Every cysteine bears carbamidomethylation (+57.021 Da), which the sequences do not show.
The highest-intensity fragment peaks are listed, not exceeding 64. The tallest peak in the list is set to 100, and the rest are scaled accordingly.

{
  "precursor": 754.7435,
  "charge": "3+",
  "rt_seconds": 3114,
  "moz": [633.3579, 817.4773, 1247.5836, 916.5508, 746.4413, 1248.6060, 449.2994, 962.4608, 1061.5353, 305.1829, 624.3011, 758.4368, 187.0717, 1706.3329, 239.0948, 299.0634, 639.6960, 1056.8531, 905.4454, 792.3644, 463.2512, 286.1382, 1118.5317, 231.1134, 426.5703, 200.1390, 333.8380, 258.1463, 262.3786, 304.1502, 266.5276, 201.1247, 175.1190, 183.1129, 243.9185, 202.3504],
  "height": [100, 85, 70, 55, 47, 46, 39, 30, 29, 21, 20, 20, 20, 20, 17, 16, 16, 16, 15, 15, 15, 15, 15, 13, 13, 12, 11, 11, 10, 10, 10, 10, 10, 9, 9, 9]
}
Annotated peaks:
187.0717 → int EG
200.1390 → y2-18
201.1247 → y2-17
258.1463 → int GLS
286.1382 → int EGV
305.1829 → y3
463.2512 → y5
633.3579 → y7
746.4413 → y8
817.4773 → y9
905.4454 → b8
916.5508 → y10
962.4608 → b9
1061.5353 → b10
1247.5836 → b12
Proposed peptide: IPFDVGFEGVGEVVALGLSASAK
Confidence: 99%
Alternatives: none
Modified residues: none; Calculated monoisotopic mass: 2261.1943 Da; Error: +6.3 ppm; Intensity explained: 61%; Backbone bonds with an ion: 10 of 22; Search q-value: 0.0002; Residues the ladder does not order: I1-E8, G11-E12, G17-L18, S19-A20, S21-K23

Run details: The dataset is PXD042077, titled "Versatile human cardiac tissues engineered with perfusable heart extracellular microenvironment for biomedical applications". The biological source of the sample is Sus scrofa domesticus. Sample conditions: material: decellularized heart extracellular matrix hydrogel. Peptides were generated by digestion with trypsin. Run on Q Exactive HF, fragmented with HCD.